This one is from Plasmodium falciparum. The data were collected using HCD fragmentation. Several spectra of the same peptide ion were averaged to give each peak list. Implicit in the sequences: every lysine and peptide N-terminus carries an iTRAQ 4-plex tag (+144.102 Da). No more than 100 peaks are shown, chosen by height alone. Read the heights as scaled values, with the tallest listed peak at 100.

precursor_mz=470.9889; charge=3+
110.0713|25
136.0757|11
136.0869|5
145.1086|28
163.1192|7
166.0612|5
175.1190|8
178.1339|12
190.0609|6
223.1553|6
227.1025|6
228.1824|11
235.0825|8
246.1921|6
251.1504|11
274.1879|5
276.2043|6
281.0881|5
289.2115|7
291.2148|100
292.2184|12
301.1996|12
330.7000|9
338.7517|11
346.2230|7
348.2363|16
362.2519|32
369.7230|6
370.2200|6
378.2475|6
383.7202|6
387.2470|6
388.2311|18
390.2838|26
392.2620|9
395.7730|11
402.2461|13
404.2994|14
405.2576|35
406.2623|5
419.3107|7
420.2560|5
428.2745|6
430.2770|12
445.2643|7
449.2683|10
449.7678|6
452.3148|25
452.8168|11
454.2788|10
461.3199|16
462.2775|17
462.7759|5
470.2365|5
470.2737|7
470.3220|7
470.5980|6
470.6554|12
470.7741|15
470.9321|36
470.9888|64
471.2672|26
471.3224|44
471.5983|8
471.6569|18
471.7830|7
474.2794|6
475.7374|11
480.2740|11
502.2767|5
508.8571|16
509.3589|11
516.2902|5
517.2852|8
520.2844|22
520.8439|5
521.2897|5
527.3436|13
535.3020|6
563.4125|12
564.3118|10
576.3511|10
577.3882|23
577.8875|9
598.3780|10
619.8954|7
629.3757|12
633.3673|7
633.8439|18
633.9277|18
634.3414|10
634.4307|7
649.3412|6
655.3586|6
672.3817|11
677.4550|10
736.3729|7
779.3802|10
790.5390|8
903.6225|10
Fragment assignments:
| m/z | ion |
|---|---|
| 110.07 | immonium H |
| 145.11 | intact tag |
| 274.19 | y1-NH3+ |
| 291.21 | y1+ |
| 292.22 | y1+ 13C |
| 395.77 | y4++ |
| 452.31 | y5++ |
| 452.82 | y5++ 13C |
| 470.99 | parent+++ |
| 471.32 | parent+++ 13C |
| 471.66 | parent+++ 13C2 |
| 508.86 | y6++ |
| 509.36 | y6++ 13C |
| 563.41 | y2+ |
| 577.39 | y7++ |
| 577.89 | y7++ 13C |
| 677.46 | y3+ |
| 790.54 | y4+ |
| 903.62 | y5+ |
Rank 1: LHIIINKK
Assignment confidence: secure, 99%
PTMs: only the fixed ones
Formula: C58[13C]9H119N16[15N]3O13
Bonds covered: 7 of 7